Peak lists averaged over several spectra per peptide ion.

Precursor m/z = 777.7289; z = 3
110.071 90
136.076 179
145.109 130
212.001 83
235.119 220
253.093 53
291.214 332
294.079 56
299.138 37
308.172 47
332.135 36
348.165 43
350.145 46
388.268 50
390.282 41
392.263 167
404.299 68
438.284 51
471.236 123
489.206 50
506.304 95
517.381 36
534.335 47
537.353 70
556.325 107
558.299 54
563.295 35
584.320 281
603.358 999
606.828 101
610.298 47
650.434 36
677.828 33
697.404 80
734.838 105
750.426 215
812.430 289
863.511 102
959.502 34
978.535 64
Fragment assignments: y1+ = 291.21; y2+ = 392.26; y3+ = 506.30; y4+ = 603.36; y5+ = 750.43; y6+ = 863.51; y7+ = 978.54; y8++ = 558.30; y9++ = 606.83; b1+ = 308.17; b2+ = 471.24; b3+ = 584.32; b4+ = 697.40; b5+ = 812.43; b6+ = 959.50; b10++ = 734.84; a3+ = 556.33; int PH = 235.12; int HD = 253.09; int PHD = 350.15; int PHDLF = 610.30; immonium H = 110.07; immonium Y = 136.08; whole tag = 145.11
Peptide candidates:
1) (itraq4)-YYLIDFC(cam)PHDLFPNTK(itraq4) [confident]
Molecular formula: C105[13C]6H159N23[15N]2O28S
Calculated monoisotopic mass: 2330.1649 Da
Share of listed intensity explained: 84%
Bonds covered: 15 of 15

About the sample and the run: The sample was taken from Plasmodium falciparum. How were the ions fragmented? By HCD.